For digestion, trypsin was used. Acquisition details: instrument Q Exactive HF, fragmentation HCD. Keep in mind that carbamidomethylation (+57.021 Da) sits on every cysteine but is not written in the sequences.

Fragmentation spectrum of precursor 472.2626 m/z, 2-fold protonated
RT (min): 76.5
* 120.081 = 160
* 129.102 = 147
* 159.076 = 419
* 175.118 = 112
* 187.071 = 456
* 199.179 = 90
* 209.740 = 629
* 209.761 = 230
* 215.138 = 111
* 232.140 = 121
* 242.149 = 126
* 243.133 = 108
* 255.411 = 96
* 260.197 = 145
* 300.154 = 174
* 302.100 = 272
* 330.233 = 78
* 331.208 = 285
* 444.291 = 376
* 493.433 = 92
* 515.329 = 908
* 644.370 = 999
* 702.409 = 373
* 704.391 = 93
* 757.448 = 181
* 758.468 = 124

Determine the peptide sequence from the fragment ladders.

The neutral mass calculated from the precursor m/z 472.2626 and charge 2+ is 942.511 Da.

In the y series, reading runs from the C-terminus and begins at water plus a proton (19.018):
y1 175.118: +156.100 = R
y2 232.140: +57.022 = G
y3 331.208: +99.068 = V
y4 444.291: +113.083 = L/I
y5 515.329: +71.038 = A
y6 644.370: +129.041 = E
y7 757.448: +113.078 = L/I
From the final y ion to the whole peptide (MH+): 186.07 = a gap that fits W, or A + D, or E + G (order open)

b ions: N-terminus first, starting mass one proton (1.007):
b 187.071: +186.064 = a gap that fits W, or A + D, or E + G (order open)
b 300.154: +113.083 = L/I

Reading, N- to C-terminus: {186.064}LEALVGR (unresolved stretches are given as masses). L is written for L/I.

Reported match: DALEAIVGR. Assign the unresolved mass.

186.064: DA, 186.064 by calculation
The whole peptide comes to 942.513 Da, against 942.511 measured.

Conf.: almost certain
Peak labels: 175.12 y1, 232.14 y2, 331.21 y3, 444.29 y4, 515.33 y5, 644.37 y6, 757.45 y7, 187.07 b2, 300.15 b3, 159.08 a2, 215.14 int(LE-CO), 243.13 int(LE)